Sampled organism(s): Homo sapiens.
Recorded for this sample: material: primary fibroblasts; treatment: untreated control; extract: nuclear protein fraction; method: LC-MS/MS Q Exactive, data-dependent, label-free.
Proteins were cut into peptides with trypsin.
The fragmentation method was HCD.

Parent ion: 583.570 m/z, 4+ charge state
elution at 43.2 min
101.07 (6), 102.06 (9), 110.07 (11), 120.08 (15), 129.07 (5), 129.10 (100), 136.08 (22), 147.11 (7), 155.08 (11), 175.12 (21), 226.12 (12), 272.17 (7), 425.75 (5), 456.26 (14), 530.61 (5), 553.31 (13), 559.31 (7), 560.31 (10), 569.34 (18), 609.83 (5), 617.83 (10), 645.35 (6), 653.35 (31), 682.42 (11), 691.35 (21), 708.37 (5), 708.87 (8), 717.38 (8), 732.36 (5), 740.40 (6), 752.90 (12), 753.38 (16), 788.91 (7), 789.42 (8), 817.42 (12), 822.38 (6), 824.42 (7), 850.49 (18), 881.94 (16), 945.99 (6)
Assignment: LKQAKEEAQAEIEQYRLQR
Confidence in the match: probable
Modifications: none
Chemical formula: C100H167N31O33
Explained intensity: 34%
Source protein: V-type proton ATPase subunit G 1 (ATP6V1G1, O75348)
Species: Homo sapiens
Neutral mass: 2330.251 Da
Order not shown by the fragments: L1-A4, I12-Q18
Ion assignments:
101.07 (6) = immonium Q, 102.06 (9) = immonium E, 110.07 (11) = unassigned, 120.08 (15) = unassigned, 129.07 (5) = unassigned, 129.10 (100) = unassigned, 136.08 (22) = immonium Y, 147.11 (7) = unassigned, 155.08 (11) = unassigned, 175.12 (21) = y1, 226.12 (12) = unassigned, 272.17 (7) = unassigned, 425.75 (5) = unassigned, 456.26 (14) = unassigned, 530.61 (5) = unassigned, 553.31 (13) = y8(2+), 559.31 (7) = unassigned, 560.31 (10) = unassigned, 569.34 (18) = unassigned, 609.83 (5) = unassigned, 617.83 (10) = y9(2+), 645.35 (6) = unassigned, 653.35 (31) = y10(2+), 682.42 (11) = unassigned, 691.35 (21) = unassigned, 708.37 (5) = y11-H2O(2+), 708.87 (8) = y11-NH3(2+), 717.38 (8) = y11(2+), 732.36 (5) = unassigned, 740.40 (6) = unassigned, 752.90 (12) = y12(2+), 753.38 (16) = unassigned, 788.91 (7) = unassigned, 789.42 (8) = unassigned, 817.42 (12) = y13(2+), 822.38 (6) = unassigned, 824.42 (7) = unassigned, 850.49 (18) = unassigned, 881.94 (16) = y14(2+), 945.99 (6) = y15(2+)
Another precursor seems to contribute: RGLELLAASEAPRDPPGQAKPR/4 at m/z 583.07, with y2 272.17 | b4 456.26 | b5 569.34 | b6 682.42 | y8 850.49